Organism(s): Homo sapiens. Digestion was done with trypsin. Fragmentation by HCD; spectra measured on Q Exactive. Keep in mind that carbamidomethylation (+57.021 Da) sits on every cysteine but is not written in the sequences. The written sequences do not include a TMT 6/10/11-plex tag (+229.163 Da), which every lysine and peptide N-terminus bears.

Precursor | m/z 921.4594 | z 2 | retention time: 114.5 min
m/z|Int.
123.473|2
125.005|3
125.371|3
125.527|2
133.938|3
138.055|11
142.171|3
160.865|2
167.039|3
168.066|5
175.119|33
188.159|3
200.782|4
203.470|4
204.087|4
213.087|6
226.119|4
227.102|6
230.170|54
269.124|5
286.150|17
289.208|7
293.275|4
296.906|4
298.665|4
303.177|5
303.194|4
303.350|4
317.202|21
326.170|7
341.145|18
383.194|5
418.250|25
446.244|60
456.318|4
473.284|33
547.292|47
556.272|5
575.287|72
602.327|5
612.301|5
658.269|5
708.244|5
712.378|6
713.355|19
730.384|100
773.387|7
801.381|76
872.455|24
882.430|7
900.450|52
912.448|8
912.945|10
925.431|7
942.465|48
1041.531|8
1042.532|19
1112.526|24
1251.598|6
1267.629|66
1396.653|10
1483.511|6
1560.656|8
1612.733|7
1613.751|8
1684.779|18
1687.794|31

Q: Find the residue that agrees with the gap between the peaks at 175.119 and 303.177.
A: A gap of 128.058 fits glutamine (Q), residue mass 128.059.

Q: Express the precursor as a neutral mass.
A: 1840.904 Da, where the mass equals 2 times (m/z − 1.00728).

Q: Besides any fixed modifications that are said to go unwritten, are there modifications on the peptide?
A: None to report.

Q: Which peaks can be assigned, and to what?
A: 175.119 y(1) +R, 303.177 y(2) +Q, 473.284 y(4) +GL, 602.327 y(5) +E, 730.384 y(6) +Q, 942.465 y(8) +PD, 1041.531 y(9) +V, 1267.629 y(11) +PE, 317.202 b(1) +S, 446.244 b(2) +E, 575.287 b(3) +E, 801.381 b(5) +PE, 900.450 b(6) +V, 1112.526 b(8) +PD, 286.150 y(2)-NH3, 712.378 y(6)-H2O, 713.355 y(6)-NH3, 925.431 y(8)-NH3, 289.208 a(1), 418.250 a(2), 547.292 a(3), 773.387 a(5), 872.455 a(6), 912.448 parent-H2O²⁺, 912.945 parent-NH3²⁺, 213.087 internal PD, 227.102 internal EP, 326.170 internal PEV, 341.145 internal PDQ, 230.170 intact tag

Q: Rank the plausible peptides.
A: SEEPEVPDQEGLQR
ID confidence: 0.99

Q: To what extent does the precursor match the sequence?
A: Calculation gives m/z 921.4576, hence an error of +2.0 ppm.

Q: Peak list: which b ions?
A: b1, b2, b3, b5, b6 and b8.

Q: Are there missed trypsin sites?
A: Count: 0.